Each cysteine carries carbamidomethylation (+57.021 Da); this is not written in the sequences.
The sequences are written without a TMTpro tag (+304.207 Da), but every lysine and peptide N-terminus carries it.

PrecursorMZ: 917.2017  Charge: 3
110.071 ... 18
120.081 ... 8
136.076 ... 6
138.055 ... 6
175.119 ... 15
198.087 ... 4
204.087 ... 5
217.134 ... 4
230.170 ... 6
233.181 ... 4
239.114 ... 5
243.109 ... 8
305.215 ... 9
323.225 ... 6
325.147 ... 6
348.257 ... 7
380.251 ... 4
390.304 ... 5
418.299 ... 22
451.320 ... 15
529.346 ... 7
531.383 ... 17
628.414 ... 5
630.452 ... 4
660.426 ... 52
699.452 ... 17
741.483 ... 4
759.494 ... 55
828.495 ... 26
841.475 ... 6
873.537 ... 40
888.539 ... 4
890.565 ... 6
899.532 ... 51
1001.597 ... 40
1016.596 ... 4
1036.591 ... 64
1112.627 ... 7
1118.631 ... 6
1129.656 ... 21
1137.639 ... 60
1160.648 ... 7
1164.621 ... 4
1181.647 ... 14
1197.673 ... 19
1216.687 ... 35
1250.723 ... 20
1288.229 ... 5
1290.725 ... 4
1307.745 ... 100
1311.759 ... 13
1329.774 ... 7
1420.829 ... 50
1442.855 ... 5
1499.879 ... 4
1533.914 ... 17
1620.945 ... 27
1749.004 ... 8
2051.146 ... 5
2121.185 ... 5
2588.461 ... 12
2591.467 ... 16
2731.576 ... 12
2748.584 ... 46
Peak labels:
mz,ion
175.119,y1
529.346,y4
628.414,y5
699.452,y6
828.495,y7
899.532,y8
1036.591,y9
1137.639,y10
1250.723,y11
1307.745,y12
1420.829,y13
1533.914,y14
1620.945,y15
1749.004,y16
418.299,b1
531.383,b2
660.426,b3
759.494,b4
873.537,b5
1001.597,b6
1129.656,b7
1216.687,b8
1329.774,b9
1442.855,b10
1499.879,b11
2051.146,b16
1290.725,y12-NH3
741.483,b4-H2O
1112.627,b7-NH3
1311.759,b9-H2O
390.304,a1
239.114,int TH
243.109,int NQ
110.071,immonium H
305.215,cleaved tag
Possible peptides:
1. LLEVNQQSLLGLTHAEAVQLLR | 99%
Modifications: only the fixed ones
Formula: C116[13C]7H210N32[15N]2O36
Calculated monoisotopic mass: 2748.5823 Da
Error: +0.4 ppm
Intensity explained: 77%
Cleavages seen: 19 of 21
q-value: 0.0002
Taxon: Rattus norvegicus
Order not fixed by the main ion series: Q19-L21

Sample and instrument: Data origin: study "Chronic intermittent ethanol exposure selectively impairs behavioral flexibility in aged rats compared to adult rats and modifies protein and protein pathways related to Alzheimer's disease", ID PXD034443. The sample was prepared from Rattus norvegicus. Conditions of this sample: material: hippocampus; time: aged (70 weeks old at start); tmt mix: ethanol gavage and water gavage rats; fraction: 12. The digest was prepared with trypsin. These spectra were measured on Q Exactive HF.